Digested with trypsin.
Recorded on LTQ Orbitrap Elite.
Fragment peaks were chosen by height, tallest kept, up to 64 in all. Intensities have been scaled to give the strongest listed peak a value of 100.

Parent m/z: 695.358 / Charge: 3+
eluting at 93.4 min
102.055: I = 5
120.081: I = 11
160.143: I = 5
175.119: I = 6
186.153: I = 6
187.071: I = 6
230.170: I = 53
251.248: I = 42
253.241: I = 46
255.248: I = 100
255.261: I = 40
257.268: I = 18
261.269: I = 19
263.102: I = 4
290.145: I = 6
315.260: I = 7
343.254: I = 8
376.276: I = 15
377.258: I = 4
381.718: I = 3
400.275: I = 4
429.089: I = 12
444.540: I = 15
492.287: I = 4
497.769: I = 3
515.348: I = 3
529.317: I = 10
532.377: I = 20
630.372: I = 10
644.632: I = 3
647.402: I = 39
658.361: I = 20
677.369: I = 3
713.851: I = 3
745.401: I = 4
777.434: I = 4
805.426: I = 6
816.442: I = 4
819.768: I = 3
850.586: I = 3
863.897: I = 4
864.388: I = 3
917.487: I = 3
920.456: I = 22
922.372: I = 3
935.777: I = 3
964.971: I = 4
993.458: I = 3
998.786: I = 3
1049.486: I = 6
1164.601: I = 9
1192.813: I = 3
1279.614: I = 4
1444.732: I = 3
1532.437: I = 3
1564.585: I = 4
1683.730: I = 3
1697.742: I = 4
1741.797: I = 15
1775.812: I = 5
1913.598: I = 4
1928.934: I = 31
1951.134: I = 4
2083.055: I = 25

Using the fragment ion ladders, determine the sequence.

The precursor m/z of 695.358 at charge 3+ translates to a neutral mass of 2083.052 Da.

The y-ion series, read from the C-terminus, with a start of 19.018 (water plus a proton):
y1 376.276: +357.258 = K(+229.16)
y2 532.377: +156.101 = R
y3 647.402: +115.025 = D
y? 1164.601: +517.199 = a gap (residues unknown)
y? 1279.614: +115.013 = D
y? 1741.797: +462.183 = a gap (residues unknown)
Intact peptide (MH+) less the final y ion: 342.26 = L/I with the terminal +229.16

The b-ion series, read from the N-terminus, with a start of 1.007 (one proton):
b1 343.254: +342.247 = L/I with the terminal +229.16
b2 400.275: +57.021 = G
b3 529.317: +129.042 = E
b4 658.361: +129.044 = E
b5 805.426: +147.065 = F
b6 920.456: +115.030 = D
b7 1049.486: +129.030 = E

Across the two ladders, b 1049.486 to the complement of y 647.402: 388.18 = a gap (residues unknown)

These singly charged ions give only part of the sequence: [TMT6plex]-LGEEFDE[388.18]DRK[TMT6plex]. Any L could be I.

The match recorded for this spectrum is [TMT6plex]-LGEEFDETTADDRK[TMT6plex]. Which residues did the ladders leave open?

The gap of 388.18 is TTAD, calculated 388.159.
Whole peptide: calculated 2083.048 Da, measured 2083.052.

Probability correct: 0.99
Marked peaks: 230.17 [whole tag] | 647.40 [y3] | 920.46 [b6] | 532.38 [y2] | 658.36 [b4] | 376.28 [y1] | 1741.80 [y13] | 120.08 [imm(F)] | 630.37 [y3-NH3] | 529.32 [b3] | 1164.60 [y8] | 343.25 [b1] | 315.26 [a1] | 1049.49 [b7] | 805.43 [b5] | 102.06 [imm(E)] | 745.40 [y4-NH3] | 1279.61 [y9] | 400.28 [b2] | 816.44 [y5-NH3] | 777.43 [a5] | 713.85 [y10^2+] | 917.49 [y6-NH3] | 381.72 [y4^2+] | 515.35 [y2-NH3]